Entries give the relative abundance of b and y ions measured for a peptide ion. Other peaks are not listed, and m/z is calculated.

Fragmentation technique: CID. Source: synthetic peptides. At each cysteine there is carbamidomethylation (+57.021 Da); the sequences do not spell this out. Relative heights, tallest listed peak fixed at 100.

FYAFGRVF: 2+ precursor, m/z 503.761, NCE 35
166.086 2.6 = y1; 265.155 1.3 = y2; 311.139 49.2 = b2
313.176 0.2 = y5^2; 348.695 1.5 = y6^2; 371.687 0.5 = b6^2
382.176 27.6 = b3; 421.221 7.4 = b7^2; 421.256 7.4 = y3
430.227 1.4 = y7^2; 478.277 23.0 = y4; 529.245 5.6 = b4
586.266 0.7 = b5; 625.346 35.3 = y5; 696.383 100.0 = y6
742.367 2.5 = b6; 841.436 7.9 = b7; 859.446 2.3 = y7

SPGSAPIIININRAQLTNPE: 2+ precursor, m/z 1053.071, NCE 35
329.146 0.5 = b4; 359.156 1.7 = y3; 400.183 2.2 = b5
460.204 1.7 = y4; 497.235 0.8 = b6; 573.288 3.1 = y5
578.309 0.3 = y10^2; 610.320 2.6 = b7; 635.331 0.1 = y11^2
667.383 0.4 = b13^2; 701.346 2.1 = y6; 702.902 1.0 = b14^2
723.404 4.4 = b8; 766.931 4.0 = b15^2; 772.384 3.0 = y7
823.473 3.3 = b16^2; 836.488 6.3 = b9; 853.483 2.0 = y15^2
873.997 6.8 = b17^2; 889.002 3.3 = y16^2; 928.485 7.5 = y8
931.018 100.0 = b18^2; 932.518 5.9 = y17^2; 950.531 2.3 = b10
961.029 3.9 = y18^2; 979.545 9.9 = b19^2; 1009.555 2.1 = y19^2
1042.528 3.7 = y9; 1063.615 1.3 = b11; 1155.612 4.3 = y10
1177.658 3.3 = b12; 1269.655 13.6 = y11; 1333.759 3.9 = b13
1382.739 10.5 = y12; 1404.796 6.5 = b14; 1495.823 6.9 = y13
1532.854 8.3 = b15; 1608.907 0.5 = y14; 1645.938 6.5 = b16
1705.960 9.8 = y15; 1746.986 6.9 = b17; 1776.997 0.9 = y16
1861.029 7.6 = b18; 1864.029 0.4 = y17; 1921.050 0.3 = y18

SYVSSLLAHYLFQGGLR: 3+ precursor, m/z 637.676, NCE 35
201.627 0.1 = y4^2; 251.103 19.9 = b2; 265.656 2.0 = y5^2
288.203 1.0 = y2; 339.190 5.1 = y6^2; 345.224 4.1 = y3
350.171 10.1 = b3; 402.246 24.2 = y4; 437.203 3.0 = b4
477.264 1.2 = y8^2; 479.753 2.3 = b9^2; 524.235 2.9 = b5
530.305 20.3 = y5; 545.793 7.8 = y9^2; 561.285 4.3 = b10^2
581.312 11.1 = y10^2; 617.827 13.6 = b11^2; 637.854 0.1 = y11^2
677.373 53.2 = y6; 691.361 18.6 = b12^2; 694.396 13.6 = y12^2
737.912 11.4 = y13^2; 750.403 3.2 = b7; 755.390 22.2 = b13^2
781.428 58.7 = y14^2; 783.901 10.2 = b14^2; 790.457 4.9 = y7
830.962 100.0 = y15^2; 868.954 3.0 = b16^2; 912.494 1.2 = y16^2
953.520 4.1 = y8; 958.499 5.3 = b9; 1090.579 0.5 = y9
1121.563 12.4 = b10; 1161.616 0.4 = y10; 1234.647 8.1 = b11
1274.700 0.1 = y11; 1381.715 1.3 = b12; 1474.817 0.1 = y13

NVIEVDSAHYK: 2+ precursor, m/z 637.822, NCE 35
214.119 21.7 = b2; 303.156 0.1 = y5^2; 310.176 13.6 = y2
327.203 27.7 = b3; 410.203 1.6 = y7^2; 447.235 7.7 = y3
456.245 17.5 = b4; 474.725 2.2 = y8^2; 483.238 1.3 = b9^2
518.272 6.4 = y4; 531.267 100.0 = y9^2; 555.314 8.3 = b5
564.770 3.2 = b10^2; 580.801 11.9 = y10^2; 605.304 26.7 = y5
670.341 4.3 = b6; 720.331 43.3 = y6; 757.373 2.0 = b7
819.400 51.5 = y7; 828.410 2.1 = b8; 948.442 87.5 = y8
965.469 12.5 = b9; 1061.526 87.5 = y9; 1128.532 7.0 = b10
1160.595 0.1 = y10

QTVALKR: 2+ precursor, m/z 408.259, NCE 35
175.119 48.4 = y1; 230.114 31.1 = b2; 244.171 28.4 = y4^2
293.705 28.2 = y5^2; 303.214 33.3 = y2; 321.203 2.0 = b6^2
329.182 22.9 = b3; 344.229 25.2 = y6^2; 416.298 25.3 = y3
487.335 60.7 = y4; 513.303 4.3 = b5; 586.404 100.0 = y5
641.398 9.7 = b6; 687.451 15.7 = y6

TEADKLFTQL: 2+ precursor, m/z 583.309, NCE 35
231.098 48.8 = b2; 260.160 12.0 = y2; 302.135 9.2 = b3
361.208 31.6 = y3; 403.208 0.5 = b7^2; 417.162 9.7 = b4
453.732 5.2 = b8^2; 468.263 0.8 = y8^2; 517.761 58.1 = b9^2
532.785 1.2 = y9^2; 545.257 15.5 = b5; 621.361 8.9 = y5
658.341 26.6 = b6; 749.456 9.3 = y6; 805.409 68.5 = b7
864.483 20.7 = y7; 906.457 31.4 = b8; 935.520 100.0 = y8
1034.515 8.4 = b9; 1064.562 0.7 = y9